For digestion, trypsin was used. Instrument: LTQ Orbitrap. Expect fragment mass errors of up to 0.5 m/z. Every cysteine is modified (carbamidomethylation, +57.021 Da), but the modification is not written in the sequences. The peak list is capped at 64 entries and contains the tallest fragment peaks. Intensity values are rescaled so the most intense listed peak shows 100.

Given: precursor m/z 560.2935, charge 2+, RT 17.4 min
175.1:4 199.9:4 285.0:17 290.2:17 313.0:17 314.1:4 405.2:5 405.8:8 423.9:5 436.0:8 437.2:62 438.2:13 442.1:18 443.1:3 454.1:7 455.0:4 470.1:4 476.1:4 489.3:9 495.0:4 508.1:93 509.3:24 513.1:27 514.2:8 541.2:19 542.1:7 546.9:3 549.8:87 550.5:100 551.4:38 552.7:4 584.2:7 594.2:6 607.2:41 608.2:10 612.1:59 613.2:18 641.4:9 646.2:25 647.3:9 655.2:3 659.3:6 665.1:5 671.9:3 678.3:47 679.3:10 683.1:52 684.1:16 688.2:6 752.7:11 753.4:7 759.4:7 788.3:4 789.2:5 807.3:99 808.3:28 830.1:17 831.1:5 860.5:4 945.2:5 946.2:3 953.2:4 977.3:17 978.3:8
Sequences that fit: {"AAGIEAVAFDR": "99%"}
PTMs: none
Calculated mass: 1118.5720 Da
Error: +0.4 ppm
Intensity explained: 66%
Bonds covered: 9 of 10
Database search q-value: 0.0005
From protein: Large ribosomal subunit protein uL18 (rplR, B2UEK3)
Location: 85-95
Explained peaks: y1 175.1; y2 290.2; y3 437.2; y4 508.1; y5 607.2; y6 678.3; y7 807.3; y9 977.3; y9^2+ 489.3; b3 199.9; b4 313.0; b5 442.1; b6 513.1; b7 612.1; b8 683.1; b9 830.1; b10 945.2; y7-18 789.2; b5-18 423.9; b6-18 495.0; b7-18 594.2; b8-18 665.1; a4 285.0; a7 584.2; a8 655.2; y3 isotope 438.2; b5 isotope 443.1; y4 isotope 509.3; b6 isotope 514.2; y5 isotope 608.2; b7 isotope 613.2; y6 isotope 679.3; b8 isotope 684.1; y7 isotope 808.3; b9 isotope 831.1; b10 isotope 946.2; y9 isotope 978.3